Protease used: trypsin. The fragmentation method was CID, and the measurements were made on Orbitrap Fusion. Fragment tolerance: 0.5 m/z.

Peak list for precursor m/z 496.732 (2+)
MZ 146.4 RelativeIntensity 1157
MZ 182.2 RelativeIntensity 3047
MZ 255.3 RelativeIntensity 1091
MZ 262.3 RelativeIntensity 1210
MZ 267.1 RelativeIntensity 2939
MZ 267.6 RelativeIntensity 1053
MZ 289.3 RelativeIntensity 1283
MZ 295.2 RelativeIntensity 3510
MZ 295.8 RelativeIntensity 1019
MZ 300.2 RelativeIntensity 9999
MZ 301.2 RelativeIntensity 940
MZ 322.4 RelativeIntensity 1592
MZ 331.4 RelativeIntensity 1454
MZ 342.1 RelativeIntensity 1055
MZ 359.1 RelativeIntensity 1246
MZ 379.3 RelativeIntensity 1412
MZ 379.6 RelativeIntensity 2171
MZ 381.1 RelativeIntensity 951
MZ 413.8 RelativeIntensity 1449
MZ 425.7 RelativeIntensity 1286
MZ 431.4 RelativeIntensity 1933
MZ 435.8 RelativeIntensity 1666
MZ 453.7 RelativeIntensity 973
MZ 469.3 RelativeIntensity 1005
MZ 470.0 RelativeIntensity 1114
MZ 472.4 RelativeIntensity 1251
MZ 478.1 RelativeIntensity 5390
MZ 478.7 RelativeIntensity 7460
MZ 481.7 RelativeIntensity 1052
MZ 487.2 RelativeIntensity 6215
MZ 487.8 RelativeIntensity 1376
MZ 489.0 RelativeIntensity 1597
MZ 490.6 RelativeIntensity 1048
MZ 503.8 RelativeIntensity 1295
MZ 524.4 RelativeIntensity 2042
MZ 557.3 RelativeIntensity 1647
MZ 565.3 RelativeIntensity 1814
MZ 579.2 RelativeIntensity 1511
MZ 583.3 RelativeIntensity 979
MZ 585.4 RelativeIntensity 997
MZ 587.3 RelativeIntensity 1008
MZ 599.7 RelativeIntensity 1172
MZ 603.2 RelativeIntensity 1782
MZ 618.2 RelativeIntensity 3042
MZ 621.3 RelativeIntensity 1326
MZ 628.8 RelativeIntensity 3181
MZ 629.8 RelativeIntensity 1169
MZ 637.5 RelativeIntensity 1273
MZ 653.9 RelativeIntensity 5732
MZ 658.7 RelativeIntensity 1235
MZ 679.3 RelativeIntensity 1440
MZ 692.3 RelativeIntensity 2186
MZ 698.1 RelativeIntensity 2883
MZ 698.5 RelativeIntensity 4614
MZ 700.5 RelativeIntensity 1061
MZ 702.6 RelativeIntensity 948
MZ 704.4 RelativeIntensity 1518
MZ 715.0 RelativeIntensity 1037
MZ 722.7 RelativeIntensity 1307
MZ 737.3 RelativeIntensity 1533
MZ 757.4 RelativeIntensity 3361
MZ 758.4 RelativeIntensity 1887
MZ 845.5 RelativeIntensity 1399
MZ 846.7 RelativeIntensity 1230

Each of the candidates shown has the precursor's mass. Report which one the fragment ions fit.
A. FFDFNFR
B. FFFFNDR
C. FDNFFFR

Option A: FFDFNFR.

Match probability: 0.95
Fragment assignments: a(2) = 267.1; b(2) = 295.2; y(2) = 322.4; precursor-H2O(2+) = 487.2; b(4) = 557.3; y(4) = 583.3; y(5) = 698.5; y(6) = 845.5